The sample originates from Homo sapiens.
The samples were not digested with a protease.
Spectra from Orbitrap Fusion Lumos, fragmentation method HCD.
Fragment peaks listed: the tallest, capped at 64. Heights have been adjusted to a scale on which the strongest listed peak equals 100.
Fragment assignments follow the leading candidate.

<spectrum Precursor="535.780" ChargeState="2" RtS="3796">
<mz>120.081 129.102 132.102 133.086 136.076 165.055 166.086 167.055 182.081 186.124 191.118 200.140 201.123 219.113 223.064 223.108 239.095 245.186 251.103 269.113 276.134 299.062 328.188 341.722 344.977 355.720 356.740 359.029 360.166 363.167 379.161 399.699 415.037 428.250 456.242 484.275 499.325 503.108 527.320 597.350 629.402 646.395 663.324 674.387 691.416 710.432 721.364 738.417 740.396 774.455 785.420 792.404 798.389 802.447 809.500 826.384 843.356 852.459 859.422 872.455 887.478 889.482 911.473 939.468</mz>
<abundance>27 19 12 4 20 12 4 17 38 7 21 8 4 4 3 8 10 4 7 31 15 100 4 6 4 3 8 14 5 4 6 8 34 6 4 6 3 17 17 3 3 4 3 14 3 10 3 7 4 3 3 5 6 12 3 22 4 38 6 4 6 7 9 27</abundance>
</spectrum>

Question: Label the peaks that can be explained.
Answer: {"120.081": "immonium F", "136.076": "immonium Y", "182.081": "y1", "200.140": "b2", "251.103": "y2-H2O", "269.113": "y2", "328.188": "int. LDV", "363.167": "int. FQS", "379.161": "y3-H2O", "428.250": "b4", "499.325": "a5", "527.320": "b5", "646.395": "a6", "674.387": "b6", "774.455": "a7", "785.420": "b7-NH3", "802.447": "b7", "872.455": "b8-NH3", "889.482": "b8"}

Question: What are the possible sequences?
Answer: AKLDVFQSY
Match confidence: 99%

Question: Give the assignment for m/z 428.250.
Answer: At m/z 428.250: b4, corresponding to the first 4 residues (AKLD), charge 1+.

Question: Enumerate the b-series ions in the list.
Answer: b2, b4, b5, b6, b7 and b8.

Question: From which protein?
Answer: Golgin subfamily A member 4 (GOLGA4, Q13439), residues 798 to 806.

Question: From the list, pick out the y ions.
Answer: y1 and y2.